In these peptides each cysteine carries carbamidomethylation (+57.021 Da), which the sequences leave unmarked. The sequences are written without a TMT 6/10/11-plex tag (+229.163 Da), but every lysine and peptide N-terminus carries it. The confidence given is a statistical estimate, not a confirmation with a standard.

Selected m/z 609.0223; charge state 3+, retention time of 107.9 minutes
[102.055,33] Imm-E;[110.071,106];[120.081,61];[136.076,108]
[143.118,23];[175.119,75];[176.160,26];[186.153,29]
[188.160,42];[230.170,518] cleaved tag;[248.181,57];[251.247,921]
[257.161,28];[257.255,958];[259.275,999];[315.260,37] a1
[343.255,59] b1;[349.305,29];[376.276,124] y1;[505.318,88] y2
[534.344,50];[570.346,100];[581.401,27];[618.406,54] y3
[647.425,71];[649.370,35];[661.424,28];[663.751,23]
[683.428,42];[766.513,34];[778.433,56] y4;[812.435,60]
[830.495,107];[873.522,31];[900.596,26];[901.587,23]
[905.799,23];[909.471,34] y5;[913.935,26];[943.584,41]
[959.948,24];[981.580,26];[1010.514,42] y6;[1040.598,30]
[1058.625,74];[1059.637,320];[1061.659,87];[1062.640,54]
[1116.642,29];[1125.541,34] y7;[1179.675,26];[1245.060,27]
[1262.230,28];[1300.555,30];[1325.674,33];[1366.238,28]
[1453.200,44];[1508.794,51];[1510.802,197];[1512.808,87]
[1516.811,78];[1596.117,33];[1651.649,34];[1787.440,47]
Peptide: LKDTMCLEK (prob. 90%)
Modifications: only the fixed ones
Formula: C71[13C]12H144N15[15N]3O22S2
Theoretical neutral mass: 1824.0458 Da
Intensity explained: 16%
Backbone bonds with an ion: 8 of 8
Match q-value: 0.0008
From protein: Transporter (MGAL_10B050450, A0A8B6EU58)
Location: 172-180
Organism: Mytilus galloprovincialis
Stretches of unproven order: none

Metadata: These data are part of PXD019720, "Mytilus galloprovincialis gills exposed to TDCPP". Derived from Mytilus galloprovincialis. Experimental condition: run type: fraction series; material: gills; mixed conditions: control, solvent control (acetone) and TDCPP 10 µg/L at 7 and 28 days; extract: high pH reversed-phase peptide fraction; fraction: fraction 6. The sample was digested using trypsin. What were the spectra measured on? LTQ Orbitrap Elite.